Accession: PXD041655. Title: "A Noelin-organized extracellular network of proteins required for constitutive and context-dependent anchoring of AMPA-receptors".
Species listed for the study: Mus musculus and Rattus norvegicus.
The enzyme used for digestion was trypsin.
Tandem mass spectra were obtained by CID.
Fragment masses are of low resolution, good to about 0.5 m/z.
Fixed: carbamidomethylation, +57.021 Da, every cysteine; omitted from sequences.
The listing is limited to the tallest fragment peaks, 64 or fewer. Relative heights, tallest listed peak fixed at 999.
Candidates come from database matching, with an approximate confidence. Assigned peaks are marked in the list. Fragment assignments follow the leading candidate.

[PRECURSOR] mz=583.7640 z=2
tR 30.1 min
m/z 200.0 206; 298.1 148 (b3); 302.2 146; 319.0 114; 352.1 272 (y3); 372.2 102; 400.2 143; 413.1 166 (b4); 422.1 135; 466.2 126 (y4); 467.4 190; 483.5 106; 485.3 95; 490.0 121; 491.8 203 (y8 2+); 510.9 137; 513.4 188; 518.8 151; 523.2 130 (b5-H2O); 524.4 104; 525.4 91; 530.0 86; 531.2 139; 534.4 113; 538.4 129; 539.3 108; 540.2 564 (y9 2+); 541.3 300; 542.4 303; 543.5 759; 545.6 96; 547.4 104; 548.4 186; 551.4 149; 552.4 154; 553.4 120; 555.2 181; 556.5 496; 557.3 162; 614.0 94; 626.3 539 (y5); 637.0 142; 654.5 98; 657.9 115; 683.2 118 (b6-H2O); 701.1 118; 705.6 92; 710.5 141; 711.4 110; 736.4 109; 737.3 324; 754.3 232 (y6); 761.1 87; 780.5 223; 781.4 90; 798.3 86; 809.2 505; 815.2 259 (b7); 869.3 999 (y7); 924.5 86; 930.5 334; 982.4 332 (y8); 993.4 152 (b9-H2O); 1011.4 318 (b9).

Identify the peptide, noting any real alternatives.
SPIDQCNPVH
Chance of being right: 99%

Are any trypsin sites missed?
Missed sites: 0.

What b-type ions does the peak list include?
b3, b4, b7 and b9.

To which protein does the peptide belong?
Protein cornichon homolog 3 (Cnih3, Q6ZWS4, Mus musculus), residues 40 to 49; number of other genes with the same peptide: 1.

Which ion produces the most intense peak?
m/z 869.3 = y7; the last 7 residues (DQCNPVH), charge 1+.